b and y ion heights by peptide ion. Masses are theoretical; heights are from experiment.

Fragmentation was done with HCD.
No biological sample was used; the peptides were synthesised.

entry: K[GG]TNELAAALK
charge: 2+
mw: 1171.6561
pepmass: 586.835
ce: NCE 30
mass: [147.113, 260.197, 331.234, 344.193, 350.685, 386.203, 402.271, 421.722, 457.241, 458.236, 473.308, 586.392, 700.362, 715.435, 771.400, 829.478, 842.437, 913.474, 930.525, 1026.558]
relInt: [41, 32, 26, 21, 2, 4, 25, 8, 3, 9, 30, 29, 8, 20, 13, 100, 16, 34, 65, 13]
assignment: ["y1+", "y2+", "y3+", "b2+", "b5++", "b6++", "y4+", "b7++", "b8++", "b3+", "y5+", "y6+", "b5+", "y7+", "b6+", "y8+", "b7+", "b8+", "y9+", "b9+"]

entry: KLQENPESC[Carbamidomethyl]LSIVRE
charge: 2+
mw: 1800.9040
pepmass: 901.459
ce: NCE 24
mass: [242.186, 304.162, 370.245, 403.230, 499.287, 516.314, 603.346, 613.330, 716.430, 780.870, 827.933, 837.412, 839.426, 876.461, 963.493, 1092.535, 1189.588, 1199.573, 1303.631, 1399.689, 1432.674]
relInt: [6, 16, 14, 16, 18, 8, 18, 24, 8, 20, 24, 32, 11, 12, 21, 8, 100, 7, 29, 5, 11]
assignment: ["b2+", "y2+", "b3+", "y3+", "b4+", "y4+", "y5+", "b5+", "y6+", "y13++", "b14++", "y14++", "b7+", "y7+", "y8+", "y9+", "y10+", "b10+", "y11+", "b12+", "y12+"]

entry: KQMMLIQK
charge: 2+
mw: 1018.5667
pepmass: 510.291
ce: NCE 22
mass: [147.113, 257.161, 275.171, 388.255, 437.238, 446.243, 501.340, 632.326, 745.410, 763.420, 873.469, 891.479]
relInt: [16, 14, 22, 10, 5, 4, 5, 12, 26, 61, 30, 100]
assignment: ["y1+", "b2+", "y2+", "y3+", "b7++", "y7++", "y4+", "b5+", "b6+", "y6+", "b7+", "y7+"]

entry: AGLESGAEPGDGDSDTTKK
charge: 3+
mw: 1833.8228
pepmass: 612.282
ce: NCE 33
mass: [129.066, 147.113, 242.150, 275.208, 340.185, 371.193, 376.255, 426.209, 458.225, 477.303, 483.722, 512.233, 515.246, 560.759, 586.283, 592.330, 625.281, 660.799, 679.362, 689.310, 715.326, 732.826, 794.389, 797.347, 851.411, 882.400, 966.437, 1023.459, 1120.512, 1249.554]
relInt: [6, 5, 16, 3, 3, 6, 2, 4, 2, 7, 3, 3, 2, 100, 3, 2, 4, 2, 13, 8, 2, 21, 3, 10, 18, 1, 8, 13, 73, 3]
assignment: ["b2+", "y1+", "b3+", "y2+", "y6++", "b4+", "y3+", "y8++", "b5+", "y4+", "y9++", "y10++", "b6+", "y11++", "b7+", "y5+", "y12++", "y13++", "y6+", "y14++", "b8+", "y15++", "y7+", "y16++", "y8+", "y18++", "y9+", "y10+", "y11+", "y12+"]

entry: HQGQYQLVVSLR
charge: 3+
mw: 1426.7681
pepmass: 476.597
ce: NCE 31
mass: [175.119, 226.106, 266.125, 288.203, 307.638, 323.146, 371.667, 375.235, 428.209, 451.205, 474.303, 573.372, 614.268, 686.456, 742.327, 814.515, 855.411, 954.479]
relInt: [22, 2, 12, 5, 8, 6, 8, 34, 4, 75, 100, 79, 30, 59, 44, 4, 22, 4]
assignment: ["y1+", "b4++", "b2+", "y2+", "b5++", "b3+", "b6++", "y3+", "b7++", "b4+", "y4+", "y5+", "b5+", "y6+", "b6+", "y7+", "b7+", "b8+"]

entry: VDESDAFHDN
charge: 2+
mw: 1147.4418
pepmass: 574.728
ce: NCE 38
mass: [133.061, 215.103, 248.088, 344.145, 385.147, 532.215, 603.252, 718.279, 805.311, 934.354, 1049.381]
relInt: [22, 56, 3, 4, 100, 21, 15, 9, 14, 9, 14]
assignment: ["y1+", "b2+", "y2+", "b3+", "y3+", "y4+", "y5+", "y6+", "y7+", "y8+", "y9+"]

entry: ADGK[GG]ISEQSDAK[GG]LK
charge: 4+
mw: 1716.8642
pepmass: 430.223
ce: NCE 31
mass: [147.113, 187.071, 243.619, 244.093, 260.197, 287.190, 300.161, 343.677, 388.219, 452.248, 486.231, 502.335, 560.286, 573.372, 599.315, 616.828, 688.399, 775.431, 903.489, 1119.564]
relInt: [63, 75, 16, 8, 78, 6, 25, 8, 10, 9, 47, 71, 9, 76, 21, 6, 66, 100, 21, 9]
assignment: ["y1+", "b2+", "b4++", "b3+", "y2+", "y4++", "b5++", "b6++", "y6++", "y7++", "b4+", "y3+", "y9++", "y4+", "b5+", "y10++", "y5+", "y6+", "y7+", "y9+"]

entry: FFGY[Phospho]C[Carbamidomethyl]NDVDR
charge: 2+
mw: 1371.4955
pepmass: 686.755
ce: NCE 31
mass: [175.119, 290.146, 295.144, 352.166, 389.214, 504.241, 539.687, 595.195, 613.221, 618.284, 778.315, 1021.344, 1078.366, 1225.434]
relInt: [36, 6, 10, 12, 16, 9, 9, 5, 27, 10, 17, 14, 100, 10]
assignment: ["y1+", "y2+", "b2+", "b3+", "y3+", "y4+", "y8++", "b4+", "y9++", "y5+", "y6+", "y7+", "y8+", "y9+"]

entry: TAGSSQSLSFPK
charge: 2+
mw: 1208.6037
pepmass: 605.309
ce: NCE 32
mass: [147.113, 173.092, 230.114, 244.166, 317.146, 391.234, 478.266, 591.350, 678.382, 806.441, 893.473, 980.505, 1037.526, 1108.563]
relInt: [26, 55, 17, 100, 6, 22, 16, 10, 26, 8, 19, 11, 52, 5]
assignment: ["y1+", "b2+", "b3+", "y2+", "b4+", "y3+", "y4+", "y5+", "y6+", "y7+", "y8+", "y9+", "y10+", "y11+"]

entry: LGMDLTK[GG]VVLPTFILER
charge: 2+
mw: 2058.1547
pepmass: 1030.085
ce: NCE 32
mass: [171.113, 175.119, 304.162, 417.180, 417.246, 530.264, 530.330, 631.312, 677.398, 765.456, 778.446, 873.450, 875.499, 972.518, 973.543, 988.583, 1071.587, 1087.651, 1184.671, 1186.719, 1428.857, 1529.905, 1642.989]
relInt: [1, 7, 3, 17, 7, 3, 3, 5, 2, 2, 2, 15, 100, 13, 9, 62, 9, 96, 9, 69, 35, 25, 2]
assignment: ["b2+", "y1+", "y2+", "b4+", "y3+", "b5+", "y4+", "b6+", "y5+", "y12++", "y6+", "b7+", "y7+", "b8+", "y16++", "y8+", "b9+", "y9+", "b10+", "y10+", "y11+", "y12+", "y13+"]

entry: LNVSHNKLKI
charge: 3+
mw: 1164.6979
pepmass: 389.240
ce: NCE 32
mass: [132.102, 228.134, 260.197, 373.281, 376.742, 420.259, 453.761, 469.793, 501.376, 526.814, 615.419, 752.478, 793.432, 839.510]
relInt: [34, 48, 100, 12, 64, 82, 5, 25, 18, 36, 52, 34, 29, 68]
assignment: ["y1+", "b2+", "y2+", "y3+", "y6++", "y7++", "b8++", "y8++", "y4+", "y9++", "y5+", "y6+", "b7+", "y7+"]